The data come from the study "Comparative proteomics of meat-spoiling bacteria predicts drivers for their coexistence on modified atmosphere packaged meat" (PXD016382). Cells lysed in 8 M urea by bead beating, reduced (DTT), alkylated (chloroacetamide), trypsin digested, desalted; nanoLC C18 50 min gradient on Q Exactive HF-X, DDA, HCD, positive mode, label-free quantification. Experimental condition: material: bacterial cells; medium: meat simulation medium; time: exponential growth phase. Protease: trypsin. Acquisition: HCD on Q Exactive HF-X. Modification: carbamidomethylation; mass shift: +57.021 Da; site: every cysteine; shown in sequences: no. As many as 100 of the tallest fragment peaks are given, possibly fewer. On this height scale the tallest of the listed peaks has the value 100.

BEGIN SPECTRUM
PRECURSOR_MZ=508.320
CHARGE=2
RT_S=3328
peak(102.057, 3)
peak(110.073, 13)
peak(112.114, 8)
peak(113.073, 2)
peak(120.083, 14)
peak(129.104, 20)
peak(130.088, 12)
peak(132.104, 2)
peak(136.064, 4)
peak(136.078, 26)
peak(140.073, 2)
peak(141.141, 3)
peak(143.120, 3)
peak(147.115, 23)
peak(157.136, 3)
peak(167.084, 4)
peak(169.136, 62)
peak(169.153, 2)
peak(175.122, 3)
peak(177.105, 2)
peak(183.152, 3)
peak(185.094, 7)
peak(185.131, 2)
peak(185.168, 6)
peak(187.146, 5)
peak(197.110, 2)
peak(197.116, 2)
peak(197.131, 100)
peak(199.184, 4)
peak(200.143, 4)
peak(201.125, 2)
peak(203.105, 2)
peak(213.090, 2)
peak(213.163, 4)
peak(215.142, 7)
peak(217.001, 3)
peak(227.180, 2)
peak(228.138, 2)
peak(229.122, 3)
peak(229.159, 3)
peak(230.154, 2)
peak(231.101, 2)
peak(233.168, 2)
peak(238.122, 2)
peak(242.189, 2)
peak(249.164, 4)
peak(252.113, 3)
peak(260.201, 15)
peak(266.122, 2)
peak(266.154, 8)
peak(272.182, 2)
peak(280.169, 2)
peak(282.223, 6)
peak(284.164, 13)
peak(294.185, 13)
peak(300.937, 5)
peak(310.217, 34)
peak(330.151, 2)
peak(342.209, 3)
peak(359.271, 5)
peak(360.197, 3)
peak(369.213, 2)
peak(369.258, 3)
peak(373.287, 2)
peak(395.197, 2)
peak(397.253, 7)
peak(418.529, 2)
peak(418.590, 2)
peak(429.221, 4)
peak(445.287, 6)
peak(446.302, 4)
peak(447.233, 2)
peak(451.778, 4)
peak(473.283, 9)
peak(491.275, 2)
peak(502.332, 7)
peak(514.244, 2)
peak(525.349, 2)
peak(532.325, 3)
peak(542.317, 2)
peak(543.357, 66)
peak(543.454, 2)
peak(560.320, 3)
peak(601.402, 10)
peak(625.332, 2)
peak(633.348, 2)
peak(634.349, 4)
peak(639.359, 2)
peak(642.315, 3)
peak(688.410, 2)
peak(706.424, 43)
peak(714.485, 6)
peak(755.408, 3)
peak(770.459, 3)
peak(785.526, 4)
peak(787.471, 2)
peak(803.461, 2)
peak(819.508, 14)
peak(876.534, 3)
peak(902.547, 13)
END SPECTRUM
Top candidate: [Delta:H(2)C(2)]-LGLYPSVLK, probability 70% or none of these, probability 30%
Neutral mass: 1014.625 Da
Assigned peaks: 112.114 is a1, 129.104 is y1-H2O, 130.088 is y1-NH3, 136.078 is imm(Y), 147.115 is y1, 167.084 is internal PS-H2O, 169.136 is a2, 185.094 is internal PS, 185.168 is internal VL-CO, 197.131 is b2, 213.163 is internal VL, 215.142 is y4-NH3(2+), 242.189 is y2-H2O, 260.201 is y2, 266.154 is internal PSV-H2O, 272.182 is y5(2+), 282.223 is a3, 284.164 is internal PSV, 310.217 is b3, 359.271 is y3, 397.253 is internal PSVL, 445.287 is a4, 446.302 is y4, 447.233 is internal YPSV, 473.283 is b4, 525.349 is y5-H2O, 543.357 is y5, 639.359 is b6-H2O, 688.410 is y6-H2O, 706.424 is y6, 819.508 is y7, 876.534 is y8